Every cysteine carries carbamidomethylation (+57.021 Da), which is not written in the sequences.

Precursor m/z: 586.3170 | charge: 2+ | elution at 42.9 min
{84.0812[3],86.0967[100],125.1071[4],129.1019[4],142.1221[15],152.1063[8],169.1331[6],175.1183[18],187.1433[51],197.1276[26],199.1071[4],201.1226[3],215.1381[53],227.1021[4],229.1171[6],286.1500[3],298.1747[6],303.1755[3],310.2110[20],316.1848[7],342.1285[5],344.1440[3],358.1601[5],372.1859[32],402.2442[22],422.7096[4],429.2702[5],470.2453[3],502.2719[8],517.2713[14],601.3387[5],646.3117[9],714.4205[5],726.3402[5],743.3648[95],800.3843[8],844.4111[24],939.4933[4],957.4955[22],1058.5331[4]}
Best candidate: LTLTPEDVQR (confident)
Mods: none
Chemical formula: C50H86N14O18
Calculated monoisotopic mass: 1170.6245 Da
Intensity explained: 87%
Source protein: Putative 2,5-diketo-D-gluconic acid reductase (NITMOv2_2022, A0A0K2GC65)
Residues: 264-273
Taxon: Nitrospira moscoviensis
Neutral mass: 1170.619 Da
Fragment ions: Imm-L/I 86.10 | y6+ 743.36 | b2+ 215.14 | a2+ 187.14 | y6++ 372.19 | b2-H2O+ 197.13 | y7+ 844.41 | y3+ 402.24 | y8+ 957.50 | b3-H2O+ 310.21 | y1+ 175.12 | y4+ 517.27 | y5+ 646.31 | internal TLT 316.18 | internal TLT-H2O 298.17 | y6-NH3+ 726.34 | b4+ 429.27 | internal PED 342.13 | y9+ 1058.53 | internal TP 199.11 | y7++ 422.71 | internal PE 227.10 | y8-H2O+ 939.49 | y2-NH3+ 286.15 | internal EDV 344.14 | y2+ 303.18 | y8-H2O++ 470.25
Probably mixed in: IDEVLVGGGGVR (2+, m/z 585.83): b2+ 229.12 | b3+ 358.16 | y6+ 502.27 | y7+ 601.34 | y8+ 714.42

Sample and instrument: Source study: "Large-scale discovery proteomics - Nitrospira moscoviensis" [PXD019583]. In terms of species, the sample is from Nitrospira moscoviensis. Experimental condition: run type: fraction series; strain: M-1; genome: NZ_CP011801.1; material: cells; medium: NOB mineral salts medium with nitrite; setting: membrane bioreactor, steady state; extract: soluble protein fraction, high pH reversed-phase fractionated; fraction: high pH fraction 3. The digesting enzyme was trypsin. The experiment used Q Exactive as its mass spectrometer.